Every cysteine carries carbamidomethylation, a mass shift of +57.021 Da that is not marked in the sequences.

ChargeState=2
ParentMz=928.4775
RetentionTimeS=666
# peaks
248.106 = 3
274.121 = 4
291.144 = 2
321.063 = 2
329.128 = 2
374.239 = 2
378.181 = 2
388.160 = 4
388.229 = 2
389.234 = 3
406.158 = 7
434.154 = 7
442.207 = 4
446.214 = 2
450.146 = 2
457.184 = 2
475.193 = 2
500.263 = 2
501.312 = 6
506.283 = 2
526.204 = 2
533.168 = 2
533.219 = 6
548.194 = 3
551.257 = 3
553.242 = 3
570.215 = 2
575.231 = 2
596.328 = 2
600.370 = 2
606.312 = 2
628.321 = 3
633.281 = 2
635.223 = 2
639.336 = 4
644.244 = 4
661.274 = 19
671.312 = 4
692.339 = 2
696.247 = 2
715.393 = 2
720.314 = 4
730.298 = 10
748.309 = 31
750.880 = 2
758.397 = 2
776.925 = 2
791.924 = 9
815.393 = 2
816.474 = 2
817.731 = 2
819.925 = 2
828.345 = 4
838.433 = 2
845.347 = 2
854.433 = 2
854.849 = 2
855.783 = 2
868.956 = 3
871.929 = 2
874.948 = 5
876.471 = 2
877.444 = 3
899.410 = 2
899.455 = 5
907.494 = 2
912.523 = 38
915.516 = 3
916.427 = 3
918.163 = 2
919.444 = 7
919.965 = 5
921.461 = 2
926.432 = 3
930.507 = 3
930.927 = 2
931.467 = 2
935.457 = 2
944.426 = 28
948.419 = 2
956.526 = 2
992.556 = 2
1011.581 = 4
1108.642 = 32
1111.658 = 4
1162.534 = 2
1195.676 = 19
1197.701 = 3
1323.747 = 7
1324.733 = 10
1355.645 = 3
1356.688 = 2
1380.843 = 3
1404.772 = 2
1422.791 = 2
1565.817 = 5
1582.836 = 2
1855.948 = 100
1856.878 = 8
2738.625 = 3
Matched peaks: 388.23 y3 +NVR; 501.31 y4 +I; 912.52 y8; 1011.58 y9 +V; 1108.64 y10 +P; 1195.68 y11 +S; 1323.75 y12 +Q; 1422.79 y13 +V; 1582.84 y14 +C; 791.92 y14++; 871.93 y15++ +C; 274.12 b2 +LC; 434.15 b3 +C; 533.22 b4 +V; 661.27 b5 +Q; 748.31 b6 +S; 944.43 b8 +PV; 1355.65 b12; 1404.77 y13-H2O; 1565.82 y14-NH3; 644.24 b5-NH3; 730.30 b6-H2O; 828.35 b7-NH3; 926.43 b8-H2O; 406.16 a3; 633.28 a5; 720.31 a6; 919.97 p-NH3++; 1855.95 p; 475.19 internal-CVQS; 548.19 internal-CCVQ
Top candidate: LCCVQSPVPSQVINVR
ID confidence: almost certain, 99%
Modified residues: only the fixed ones; Theoretical neutral mass: 1854.9444 Da; Bond coverage: 10 of 15; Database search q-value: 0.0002; Source protein: Piwi-like protein 2 (Piwil2, Q8CDG1); Organism: Mus musculus; Order not fixed by the main ion series: P9-V12, N14-R16

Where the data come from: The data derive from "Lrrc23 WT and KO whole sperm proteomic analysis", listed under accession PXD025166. In terms of species, the sample is from Mus musculus. Sample details: material: sperm; genotype: wild type; extract: urea lysate, trypsin digest. The protein sample was treated with trypsin for digestion. MS instrument: timsTOF Pro.